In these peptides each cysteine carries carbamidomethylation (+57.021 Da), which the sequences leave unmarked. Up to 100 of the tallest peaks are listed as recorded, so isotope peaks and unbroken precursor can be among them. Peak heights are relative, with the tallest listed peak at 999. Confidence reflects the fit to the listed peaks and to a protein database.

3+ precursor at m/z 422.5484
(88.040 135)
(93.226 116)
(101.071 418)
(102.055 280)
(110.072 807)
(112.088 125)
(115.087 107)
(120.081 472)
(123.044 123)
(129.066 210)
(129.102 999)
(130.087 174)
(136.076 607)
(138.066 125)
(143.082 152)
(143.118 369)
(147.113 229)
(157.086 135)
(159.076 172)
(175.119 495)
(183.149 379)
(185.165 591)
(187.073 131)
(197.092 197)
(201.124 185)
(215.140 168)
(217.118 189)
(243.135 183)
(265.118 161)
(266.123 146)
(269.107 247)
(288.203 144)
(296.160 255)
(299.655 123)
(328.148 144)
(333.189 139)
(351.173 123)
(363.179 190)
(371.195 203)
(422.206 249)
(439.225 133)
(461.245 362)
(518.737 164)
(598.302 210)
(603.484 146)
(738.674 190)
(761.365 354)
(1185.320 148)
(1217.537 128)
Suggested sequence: VIEYYHQSAR
Confidence: secure
Modified residues: none | Molecular formula: C57H84N16O17 | Calculated mass: 1264.6200 Da | Intensity explained: 37% | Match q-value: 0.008 | Organism: Anaerostipes caccae
Assigned peaks:
immonium H 110.07
immonium Y 136.08
a2 185.17
y1 175.12
immonium Q 101.07
y4 461.25
y6 761.37
immonium E 102.06
y5 598.30
y3 333.19
immonium R-NH3 112.09
y5++ 299.66

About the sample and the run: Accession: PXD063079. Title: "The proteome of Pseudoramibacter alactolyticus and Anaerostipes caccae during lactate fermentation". The study's record names Anaerostipes caccae and Pseudoramibacter alactolyticus. Sample conditions: material: cells; time: mid-exponential phase. The digest was prepared with trypsin. Which instrument and fragmentation? Q Exactive and HCD.